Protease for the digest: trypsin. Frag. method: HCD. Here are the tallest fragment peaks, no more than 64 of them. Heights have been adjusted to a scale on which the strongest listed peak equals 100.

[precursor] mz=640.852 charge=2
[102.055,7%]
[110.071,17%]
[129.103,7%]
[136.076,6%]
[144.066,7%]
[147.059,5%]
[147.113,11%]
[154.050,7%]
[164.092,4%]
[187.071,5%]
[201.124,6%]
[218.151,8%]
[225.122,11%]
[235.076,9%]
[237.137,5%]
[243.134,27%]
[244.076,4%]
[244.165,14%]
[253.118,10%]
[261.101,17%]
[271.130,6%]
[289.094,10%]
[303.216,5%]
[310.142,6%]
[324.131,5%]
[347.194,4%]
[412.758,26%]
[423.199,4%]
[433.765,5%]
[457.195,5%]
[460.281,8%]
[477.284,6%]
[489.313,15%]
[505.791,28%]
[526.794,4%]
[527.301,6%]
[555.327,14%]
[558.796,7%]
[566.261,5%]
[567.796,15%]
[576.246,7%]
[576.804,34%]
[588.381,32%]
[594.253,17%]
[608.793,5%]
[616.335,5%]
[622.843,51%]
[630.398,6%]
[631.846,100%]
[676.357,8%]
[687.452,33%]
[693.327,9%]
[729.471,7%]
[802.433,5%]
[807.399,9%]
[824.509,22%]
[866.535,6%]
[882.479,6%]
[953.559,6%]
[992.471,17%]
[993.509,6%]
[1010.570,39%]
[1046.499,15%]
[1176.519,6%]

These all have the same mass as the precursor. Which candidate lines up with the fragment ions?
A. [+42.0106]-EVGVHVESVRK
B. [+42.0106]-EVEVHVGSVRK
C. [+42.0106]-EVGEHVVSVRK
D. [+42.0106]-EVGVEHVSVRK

Option: C; peptide: [+42.0106]-EVGEHVVSVRK.

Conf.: 0.99
Ions assigned: immonium E at 102.055; immonium H at 110.071; y1-18 at 129.103; a1 at 144.066; y1 at 147.113; internal GE at 187.071; internal HV at 237.137; a2 at 243.134; b2-18 at 253.118; b2 at 271.130; y2 at 303.216; b3-18 at 310.142; internal GEH at 324.131; y7^2+ at 412.758; internal VGEH at 423.199; b4 at 457.195; y8^2+ at 477.284; y4 at 489.313; y9^2+ at 505.791; y10^2+ at 555.327; b10-18^2+ at 558.796; a5 at 566.261; b10^2+ at 567.796; b5-18 at 576.246; y5 at 588.381; b5 at 594.253; p-18^2+ at 631.846; y6 at 687.452; b6 at 693.327; y7 at 824.509; y8 at 953.559; y9 at 1010.570